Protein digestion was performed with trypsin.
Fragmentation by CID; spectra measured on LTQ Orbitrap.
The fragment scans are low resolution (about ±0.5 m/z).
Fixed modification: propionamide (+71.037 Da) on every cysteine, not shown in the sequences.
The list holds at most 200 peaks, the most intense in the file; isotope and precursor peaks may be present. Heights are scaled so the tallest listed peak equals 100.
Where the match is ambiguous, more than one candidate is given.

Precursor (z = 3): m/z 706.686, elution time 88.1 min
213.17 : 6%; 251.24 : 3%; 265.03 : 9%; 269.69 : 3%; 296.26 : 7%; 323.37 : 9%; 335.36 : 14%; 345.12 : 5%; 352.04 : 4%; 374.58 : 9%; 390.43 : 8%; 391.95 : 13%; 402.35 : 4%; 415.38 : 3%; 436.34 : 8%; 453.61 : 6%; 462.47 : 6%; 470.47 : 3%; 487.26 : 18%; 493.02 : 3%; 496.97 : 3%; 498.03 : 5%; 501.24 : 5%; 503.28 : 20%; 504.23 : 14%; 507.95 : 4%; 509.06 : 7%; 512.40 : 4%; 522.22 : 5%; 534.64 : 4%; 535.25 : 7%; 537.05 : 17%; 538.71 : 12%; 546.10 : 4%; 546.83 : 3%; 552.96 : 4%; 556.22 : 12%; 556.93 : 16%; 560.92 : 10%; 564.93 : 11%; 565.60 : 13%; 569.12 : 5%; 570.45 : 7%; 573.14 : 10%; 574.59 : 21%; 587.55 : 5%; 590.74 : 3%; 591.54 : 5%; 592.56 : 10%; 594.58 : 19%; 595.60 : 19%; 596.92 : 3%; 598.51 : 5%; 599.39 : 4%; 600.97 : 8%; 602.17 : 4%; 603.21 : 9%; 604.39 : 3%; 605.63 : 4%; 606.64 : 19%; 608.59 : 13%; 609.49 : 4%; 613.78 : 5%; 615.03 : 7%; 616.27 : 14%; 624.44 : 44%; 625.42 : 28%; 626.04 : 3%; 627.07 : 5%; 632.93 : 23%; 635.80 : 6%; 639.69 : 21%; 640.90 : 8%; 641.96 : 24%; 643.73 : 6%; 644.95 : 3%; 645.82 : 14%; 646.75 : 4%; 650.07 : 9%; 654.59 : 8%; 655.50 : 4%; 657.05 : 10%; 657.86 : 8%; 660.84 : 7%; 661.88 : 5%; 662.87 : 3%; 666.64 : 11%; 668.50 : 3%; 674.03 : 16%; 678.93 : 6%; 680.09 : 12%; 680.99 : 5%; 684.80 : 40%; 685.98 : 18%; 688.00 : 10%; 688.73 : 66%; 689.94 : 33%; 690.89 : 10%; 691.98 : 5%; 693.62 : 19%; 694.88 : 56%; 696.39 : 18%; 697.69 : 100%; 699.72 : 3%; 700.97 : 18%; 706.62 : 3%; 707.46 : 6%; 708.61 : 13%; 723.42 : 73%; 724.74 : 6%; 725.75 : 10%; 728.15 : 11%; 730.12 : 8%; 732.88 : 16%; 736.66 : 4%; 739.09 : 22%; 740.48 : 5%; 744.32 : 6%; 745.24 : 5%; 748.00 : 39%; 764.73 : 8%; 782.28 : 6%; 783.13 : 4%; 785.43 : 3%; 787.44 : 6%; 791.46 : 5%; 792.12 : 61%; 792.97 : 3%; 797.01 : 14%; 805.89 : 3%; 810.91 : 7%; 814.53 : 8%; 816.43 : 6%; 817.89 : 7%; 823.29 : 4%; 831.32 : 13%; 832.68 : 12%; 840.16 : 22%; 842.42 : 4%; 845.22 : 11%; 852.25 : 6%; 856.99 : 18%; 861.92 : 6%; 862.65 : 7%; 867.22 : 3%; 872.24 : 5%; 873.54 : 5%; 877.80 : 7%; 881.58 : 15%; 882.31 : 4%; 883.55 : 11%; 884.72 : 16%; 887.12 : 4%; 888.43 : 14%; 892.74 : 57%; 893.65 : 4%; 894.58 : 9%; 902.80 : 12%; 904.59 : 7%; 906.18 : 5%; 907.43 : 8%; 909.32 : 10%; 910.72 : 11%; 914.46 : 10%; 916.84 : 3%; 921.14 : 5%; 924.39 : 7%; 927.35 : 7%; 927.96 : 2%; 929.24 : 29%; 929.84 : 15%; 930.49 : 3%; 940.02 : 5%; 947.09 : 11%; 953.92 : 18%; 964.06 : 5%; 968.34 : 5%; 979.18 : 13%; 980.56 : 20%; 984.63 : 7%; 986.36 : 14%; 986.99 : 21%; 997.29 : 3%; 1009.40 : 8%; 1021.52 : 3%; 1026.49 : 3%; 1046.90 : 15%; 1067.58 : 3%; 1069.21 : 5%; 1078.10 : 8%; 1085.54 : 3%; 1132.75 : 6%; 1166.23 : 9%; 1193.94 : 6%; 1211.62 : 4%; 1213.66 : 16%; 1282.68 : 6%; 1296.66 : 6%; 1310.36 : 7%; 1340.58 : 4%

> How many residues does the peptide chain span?
The peptide has 20 residues.

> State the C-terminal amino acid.
Lysine, K.

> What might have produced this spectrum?
YTDGKPEFLSSGIVSTTGMK
Certainty: secure, 98%
Also possible: n/a

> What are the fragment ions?
335.36 is y3 | 436.34 is y4 | 624.44 is y6 | 723.42 is y7 | 980.56 is y10 | 1067.58 is y11 | 265.03 is b2 | 1282.68 is b12 | 641.96 is b12++ | 748.00 is b14++ | 892.74 is b17++ | 700.97 is prec-H2O+++

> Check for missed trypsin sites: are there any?
No.